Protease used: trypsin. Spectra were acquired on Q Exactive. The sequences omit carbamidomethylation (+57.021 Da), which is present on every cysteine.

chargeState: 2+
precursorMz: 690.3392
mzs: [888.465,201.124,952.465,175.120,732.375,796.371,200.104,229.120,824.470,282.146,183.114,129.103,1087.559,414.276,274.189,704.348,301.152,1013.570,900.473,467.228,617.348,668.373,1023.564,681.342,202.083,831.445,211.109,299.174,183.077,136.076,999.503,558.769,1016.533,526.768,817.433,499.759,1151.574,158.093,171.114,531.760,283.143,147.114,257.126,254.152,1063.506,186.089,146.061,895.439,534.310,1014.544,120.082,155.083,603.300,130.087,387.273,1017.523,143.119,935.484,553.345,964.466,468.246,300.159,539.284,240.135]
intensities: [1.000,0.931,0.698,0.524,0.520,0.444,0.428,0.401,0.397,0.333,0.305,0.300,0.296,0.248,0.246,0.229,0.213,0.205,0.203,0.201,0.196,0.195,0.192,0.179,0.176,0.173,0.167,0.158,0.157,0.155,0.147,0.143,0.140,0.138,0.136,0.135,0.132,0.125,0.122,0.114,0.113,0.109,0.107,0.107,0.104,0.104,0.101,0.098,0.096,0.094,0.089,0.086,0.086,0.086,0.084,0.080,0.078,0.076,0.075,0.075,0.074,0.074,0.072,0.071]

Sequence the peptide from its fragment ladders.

Precursor m/z 690.3392, charge 2+, neutral mass 1378.664 Da.

y series, read from the C-terminus, beginning at water plus a proton (19.018):
y1 175.120: +156.102 = R
y2 274.189: +99.069 = V
y3 387.273: +113.084 = L/I
y4 534.310: +147.037 = M(+15.99)
y5 681.342: +147.032 = M(+15.99)
y6 796.371: +115.029 = D
y7 895.439: +99.068 = V
y8 952.465: +57.026 = G
y10 1151.574: +199.109 = a gap, perhaps A + Q
MH+ exceeds the last y ion by 228.10, corresponding to a gap, perhaps D + L/I, or E + V, or M + P, or N + N

b ladder, read from the N-terminal end, beginning with a proton (1.007):
b2 229.120: +228.113 = a gap, perhaps D + L/I, or E + V, or M + P
b3 300.159: +71.039 = A

From b 300.159, y 952.465 and the neutral mass: 128.05 = Q

Together the steps give [228.113]AQGVDM[+15.9949]M[+15.9949]LVR, with each open stretch written as its mass. L is written for L/I.

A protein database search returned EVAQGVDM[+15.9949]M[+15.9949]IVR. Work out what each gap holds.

228.113 Da is EV, whose residues add up to 228.111.
Its calculated mass is 1378.658 Da, and the precursor gives 1378.664.

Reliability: 99%
Annotation:
m/z 175.120: y1
m/z 274.189: y2
m/z 387.273: y3
m/z 534.310: y4
m/z 681.342: y5
m/z 796.371: y6
m/z 895.439: y7
m/z 952.465: y8
m/z 1151.574: y10
m/z 229.120: b2
m/z 300.159: b3
m/z 158.093: y1-NH3
m/z 617.348: y5-CH4SO
m/z 732.375: y6-CH4SO
m/z 831.445: y7-CH4SO
m/z 888.465: y8-CH4SO
m/z 1063.506: y9-NH3
m/z 531.760: y9-H2O(2+)
m/z 1087.559: y10-CH4SO
m/z 211.109: b2-H2O
m/z 282.146: b3-H2O
m/z 467.228: b5-H2O
m/z 201.124: a2
m/z 257.126: AQG internal
m/z 299.174: VAQ internal